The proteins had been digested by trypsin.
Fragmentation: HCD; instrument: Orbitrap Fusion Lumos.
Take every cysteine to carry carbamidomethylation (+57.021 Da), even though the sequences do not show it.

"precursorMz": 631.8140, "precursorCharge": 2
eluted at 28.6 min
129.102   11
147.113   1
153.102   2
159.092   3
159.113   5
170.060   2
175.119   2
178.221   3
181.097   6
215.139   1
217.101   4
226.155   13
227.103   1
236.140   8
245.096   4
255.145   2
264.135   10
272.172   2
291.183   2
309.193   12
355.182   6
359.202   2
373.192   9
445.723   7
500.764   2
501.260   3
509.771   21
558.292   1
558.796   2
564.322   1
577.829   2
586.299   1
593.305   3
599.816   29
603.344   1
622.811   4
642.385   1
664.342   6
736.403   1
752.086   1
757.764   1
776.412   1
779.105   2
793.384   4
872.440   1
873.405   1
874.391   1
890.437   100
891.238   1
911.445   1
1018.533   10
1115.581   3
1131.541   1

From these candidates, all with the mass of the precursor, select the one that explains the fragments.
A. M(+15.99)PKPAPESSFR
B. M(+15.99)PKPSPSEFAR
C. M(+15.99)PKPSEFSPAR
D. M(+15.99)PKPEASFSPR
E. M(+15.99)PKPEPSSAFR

D, peptide M(+15.99)PKPEASFSPR.

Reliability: 99%
Assigned peaks: 175.119 y1; 181.097 b2-CH4SO; 217.101 a2; 226.155 PK internal; 227.103 PE internal; 245.096 b2; 255.145 y2-NH3; 272.172 y2; 309.193 b3-CH4SO; 355.182 b3-H2O; 359.202 y3; 373.192 b3; 445.723 y8++; 500.764 y9-H2O++; 501.260 y9-NH3++; 509.771 y9++; 558.292 y10++; 558.796 y10++ isotope; 593.305 y5; 599.816 precursor-CH4SO++; 622.811 precursor-H2O++; 664.342 y6; 793.384 y7; 873.405 y8-NH3; 890.437 y8; 1018.533 y9; 1115.581 y10